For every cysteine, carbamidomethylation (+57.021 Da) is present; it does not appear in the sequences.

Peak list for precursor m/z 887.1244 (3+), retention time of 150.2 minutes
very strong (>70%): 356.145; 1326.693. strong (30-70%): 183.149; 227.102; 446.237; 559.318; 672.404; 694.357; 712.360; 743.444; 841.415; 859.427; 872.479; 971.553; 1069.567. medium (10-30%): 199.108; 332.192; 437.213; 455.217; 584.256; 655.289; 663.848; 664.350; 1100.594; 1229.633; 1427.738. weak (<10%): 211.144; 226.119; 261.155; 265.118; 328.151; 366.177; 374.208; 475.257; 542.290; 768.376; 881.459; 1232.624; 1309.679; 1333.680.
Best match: AAGPSAGTVFPIYTPEEVEAILNANK, probability 99%
Elemental formula: C120H187N29O39
Calculated mass: 2658.3541 Da
Intensity explained: 99%
Bonds covered: 16 of 25
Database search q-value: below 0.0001
From protein: Uncharacterized protein (CHLRE_12g496700v5, A8JGN2)
Observed mass: 2658.351 Da
Stretches of unproven order: A1-A6, G7-V9, P11-I12, N25-K26
Annotation:
y2 261.155
y3 332.192
y4 446.237
y5 559.318
y6 672.404
y7 743.444
y8 872.479
y9 971.553
y10 1100.594
y11 1229.633
y12 1326.693
y12^2+ 663.848
y13 1427.738
b6 455.217
b9 712.360
b10 859.427
b12 1069.567
b13 1232.624
b14 1333.680
y5-NH3 542.290
y12-NH3 1309.679
b5-H2O 366.177
b6-H2O 437.213
b9-H2O 694.357
b10-H2O 841.415
precursor-NH3^3+ 881.459
internal PI-CO 183.149
internal TP 199.108
internal PI 211.144
internal AGP 226.119
internal PE 227.102
internal YT 265.118
internal TPE 328.151
internal PEE 356.145
internal PIY 374.208
internal PIYT 475.257
internal PEEVE 584.256
internal PEEVEA 655.289
y12^2+ isotope 664.350

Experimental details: The origin of the sample is Chlamydomonas reinhardtii. The sample: material: soluble secretome of mating gametes; extract: SDS-PAGE gel slice, tryptic digest. Enzyme: trypsin. Recorded on Orbitrap Fusion.